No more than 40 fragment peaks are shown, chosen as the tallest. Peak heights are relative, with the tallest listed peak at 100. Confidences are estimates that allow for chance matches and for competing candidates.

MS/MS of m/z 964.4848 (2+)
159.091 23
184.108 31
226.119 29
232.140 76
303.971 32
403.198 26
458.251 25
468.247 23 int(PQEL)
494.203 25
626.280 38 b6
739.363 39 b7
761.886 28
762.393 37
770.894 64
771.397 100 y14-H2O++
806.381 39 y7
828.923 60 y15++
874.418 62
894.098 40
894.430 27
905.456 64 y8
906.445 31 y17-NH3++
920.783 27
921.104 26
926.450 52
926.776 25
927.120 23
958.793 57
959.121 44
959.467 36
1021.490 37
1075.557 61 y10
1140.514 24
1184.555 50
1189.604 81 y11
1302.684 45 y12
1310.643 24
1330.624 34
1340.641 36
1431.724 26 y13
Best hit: VGDPQELNGIVQ(deam)ALC(cam)GTR
Confidence: 35%
Alternatives: none of these (65%)
Measured neutral mass: 1926.955 Da

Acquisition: The analysed material came from Bos taurus. The study asks how a high versus moderate plane of nutrition from 2 to 12 weeks of age affects the proteome of the hypothalamic arcuate nucleus in dairy bull calves, in the context of earlier reproductive development. Arcuate nucleus tissue was collected at 12 weeks of age from calves in both diet groups and analysed by label-free proteomics, alongside miRNA and mRNA sequencing. The peptides result from digestion with trypsin. The instrument in this experiment was Q Exactive HF; ions were fragmented by HCD.